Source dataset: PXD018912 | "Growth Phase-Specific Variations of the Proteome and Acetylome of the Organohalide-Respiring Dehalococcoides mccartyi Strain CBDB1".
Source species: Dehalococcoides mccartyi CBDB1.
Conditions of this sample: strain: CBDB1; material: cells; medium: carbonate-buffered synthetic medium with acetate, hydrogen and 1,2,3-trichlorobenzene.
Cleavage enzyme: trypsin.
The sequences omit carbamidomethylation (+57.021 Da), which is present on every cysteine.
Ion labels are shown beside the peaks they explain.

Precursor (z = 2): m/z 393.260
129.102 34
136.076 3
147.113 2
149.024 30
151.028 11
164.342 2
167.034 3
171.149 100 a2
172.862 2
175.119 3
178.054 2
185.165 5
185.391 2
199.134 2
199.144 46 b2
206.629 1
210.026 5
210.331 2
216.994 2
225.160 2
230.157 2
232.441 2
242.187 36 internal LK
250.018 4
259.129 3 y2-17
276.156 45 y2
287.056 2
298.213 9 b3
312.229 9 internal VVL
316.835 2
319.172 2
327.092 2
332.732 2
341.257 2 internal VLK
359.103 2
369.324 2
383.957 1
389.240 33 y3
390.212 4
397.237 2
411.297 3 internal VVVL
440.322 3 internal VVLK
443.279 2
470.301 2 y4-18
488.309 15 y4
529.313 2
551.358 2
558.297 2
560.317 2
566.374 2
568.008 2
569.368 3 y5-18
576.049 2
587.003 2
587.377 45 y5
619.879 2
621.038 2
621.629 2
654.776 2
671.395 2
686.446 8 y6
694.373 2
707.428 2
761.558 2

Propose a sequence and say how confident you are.
VVVVLKE
Conf.: 0.99

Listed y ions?
y2, y3, y4, y5 and y6.

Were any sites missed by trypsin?
1 found, after K6.